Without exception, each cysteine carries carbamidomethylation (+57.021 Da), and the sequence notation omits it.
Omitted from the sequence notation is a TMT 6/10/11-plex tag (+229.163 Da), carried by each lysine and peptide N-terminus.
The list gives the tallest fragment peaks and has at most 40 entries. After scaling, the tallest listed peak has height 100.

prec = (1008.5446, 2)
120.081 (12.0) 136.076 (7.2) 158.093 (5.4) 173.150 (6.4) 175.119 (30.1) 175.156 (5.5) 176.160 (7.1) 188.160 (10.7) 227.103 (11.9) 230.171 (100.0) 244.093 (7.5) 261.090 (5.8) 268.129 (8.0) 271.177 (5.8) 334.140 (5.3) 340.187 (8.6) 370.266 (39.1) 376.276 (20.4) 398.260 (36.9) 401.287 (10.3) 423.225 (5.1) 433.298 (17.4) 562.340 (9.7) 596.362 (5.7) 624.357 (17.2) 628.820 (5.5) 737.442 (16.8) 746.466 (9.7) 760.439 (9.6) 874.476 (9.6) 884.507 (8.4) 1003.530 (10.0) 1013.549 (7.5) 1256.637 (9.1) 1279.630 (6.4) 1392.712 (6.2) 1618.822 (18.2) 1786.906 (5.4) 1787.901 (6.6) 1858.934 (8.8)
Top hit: PAPEIFENEVMELLR
Reliability: 99%
Next best: nothing close
Elemental formula: C88[13C]4H147N20[15N]O27S
Calculated monoisotopic mass: 2015.0601 Da
Share of listed intensity explained: 72%
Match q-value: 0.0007
Protein match: Succinate dehydrogenase assembly factor 2, mitochondrial (Sdhaf2, Q8C6I2)
Residues: 125-139
Protein's organism: Mus musculus
Precursor neutral mass: 2015.075 Da
Marked peaks: y1+ = 175.119, y3+ = 401.287, y6+ = 760.439, y8+ = 1003.530, y10+ = 1279.630, y11+ = 1392.712, y13+ = 1618.822, b2+ = 398.260, b4+ = 624.357, b5+ = 737.442, b6+ = 884.507, b7+ = 1013.549, b9+ = 1256.637, y1-NH3+ = 158.093, y2-NH3+ = 271.177, a2+ = 370.266, a4+ = 596.362, internal PE = 227.103, internal EN = 244.093, internal ME = 261.090, internal PEI = 340.187, imm(F) = 120.081, whole tag = 230.171

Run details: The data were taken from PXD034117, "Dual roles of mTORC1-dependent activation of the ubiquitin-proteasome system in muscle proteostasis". Material from Mus musculus was analysed. Sample conditions: material: skeletal muscle. The peptides come from proteins digested with trypsin. Source instrument: Q Exactive HF.